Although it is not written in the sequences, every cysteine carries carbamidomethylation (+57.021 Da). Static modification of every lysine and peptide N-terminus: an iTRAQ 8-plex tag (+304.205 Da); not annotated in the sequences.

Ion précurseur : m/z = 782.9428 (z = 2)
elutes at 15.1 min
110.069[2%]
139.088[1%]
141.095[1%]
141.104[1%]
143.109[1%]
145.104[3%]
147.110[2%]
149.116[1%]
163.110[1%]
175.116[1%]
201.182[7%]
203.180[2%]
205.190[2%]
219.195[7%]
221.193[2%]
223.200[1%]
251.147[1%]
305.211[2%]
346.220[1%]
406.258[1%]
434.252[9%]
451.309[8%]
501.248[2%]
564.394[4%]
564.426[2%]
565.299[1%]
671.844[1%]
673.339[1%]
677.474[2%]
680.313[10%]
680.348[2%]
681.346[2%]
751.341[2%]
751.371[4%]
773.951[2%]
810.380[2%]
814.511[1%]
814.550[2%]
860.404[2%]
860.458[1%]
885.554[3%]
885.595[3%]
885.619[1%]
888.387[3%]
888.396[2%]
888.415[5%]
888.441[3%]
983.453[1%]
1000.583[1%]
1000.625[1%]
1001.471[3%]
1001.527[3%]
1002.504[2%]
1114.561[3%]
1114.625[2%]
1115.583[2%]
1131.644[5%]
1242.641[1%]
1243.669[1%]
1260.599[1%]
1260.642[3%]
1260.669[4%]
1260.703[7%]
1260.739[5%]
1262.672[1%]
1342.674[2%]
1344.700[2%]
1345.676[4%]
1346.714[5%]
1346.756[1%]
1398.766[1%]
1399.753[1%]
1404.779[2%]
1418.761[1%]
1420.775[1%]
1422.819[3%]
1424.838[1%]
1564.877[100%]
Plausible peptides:
  EMDAHLLK: 99%
Mods: only the fixed ones; Elemental formula: C55[13C]14H117N17[15N]2O19S; Precursor mass error: -12.4 ppm; Explained intensity: 20%; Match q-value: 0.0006; Measured neutral mass: 1563.871 Da
What each peak is: 680.31 -> b3, 434.25 -> b1, 888.42 -> b5, 1131.64 -> y7, 564.39 -> y2, 751.37 -> b4, 885.60 -> y5, 1114.63 -> y7-NH3, 814.55 -> y4, 501.25 -> b6++, 677.47 -> y3, 110.07 -> imm(H), 305.21 -> tag ion, 773.95 -> prec-H2O++, 1000.63 -> y6, 565.30 -> b2, 406.26 -> a1

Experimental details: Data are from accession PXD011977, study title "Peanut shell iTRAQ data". Source species: Arachis hypogaea. Digested with trypsin. Spectra were acquired on TripleTOF 5600.